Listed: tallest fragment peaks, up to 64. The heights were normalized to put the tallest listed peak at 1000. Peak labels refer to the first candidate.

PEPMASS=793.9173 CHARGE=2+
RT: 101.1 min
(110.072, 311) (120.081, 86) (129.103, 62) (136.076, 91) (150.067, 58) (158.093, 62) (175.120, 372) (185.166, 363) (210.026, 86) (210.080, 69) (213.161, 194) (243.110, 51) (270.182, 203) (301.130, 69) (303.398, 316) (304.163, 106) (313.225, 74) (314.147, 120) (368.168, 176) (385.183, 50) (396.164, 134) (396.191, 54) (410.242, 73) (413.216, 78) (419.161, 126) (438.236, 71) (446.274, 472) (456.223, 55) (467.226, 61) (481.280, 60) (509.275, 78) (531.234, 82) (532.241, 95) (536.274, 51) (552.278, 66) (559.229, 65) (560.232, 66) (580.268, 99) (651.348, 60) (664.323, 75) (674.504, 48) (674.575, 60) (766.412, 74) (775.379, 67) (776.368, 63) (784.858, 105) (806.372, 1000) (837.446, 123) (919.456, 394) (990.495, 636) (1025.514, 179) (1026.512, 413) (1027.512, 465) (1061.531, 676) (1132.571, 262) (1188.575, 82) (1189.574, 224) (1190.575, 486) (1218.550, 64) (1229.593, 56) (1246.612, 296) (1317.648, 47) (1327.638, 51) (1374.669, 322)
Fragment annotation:
m/z 806.37: y6
m/z 1061.53: y9
m/z 990.50: y8
m/z 919.46: y7
m/z 175.12: y1
m/z 185.17: a2
m/z 1374.67: y13
m/z 1246.61: y11
m/z 1132.57: y10
m/z 270.18: b3
m/z 213.16: b2
m/z 314.15: int GANA
m/z 304.16: y2
m/z 120.08: imm F
m/z 509.28: b6-NH3
m/z 438.24: b5-NH3
m/z 158.09: y1-NH3
m/z 651.35: b8-NH3
m/z 1229.59: y11-NH3
m/z 243.11: int GAN
m/z 1317.65: y12
First choice: IVGANAAALPEFEER - 99%
Modifications: none | Chemical formula: C70H111N19O23 | Calculated monoisotopic mass: 1585.8100 Da | Precursor mass error: +6.3 ppm | Matched intensity: 49% | Bonds covered: 10 of 14 | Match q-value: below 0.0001 | Species: Drosophila melanogaster

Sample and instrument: Sample origin: Drosophila melanogaster. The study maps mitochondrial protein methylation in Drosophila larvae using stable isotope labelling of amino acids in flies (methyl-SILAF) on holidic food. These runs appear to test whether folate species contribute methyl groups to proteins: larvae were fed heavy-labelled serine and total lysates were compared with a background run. Peptides were produced with trypsin as the protease. Fragmentation by HCD.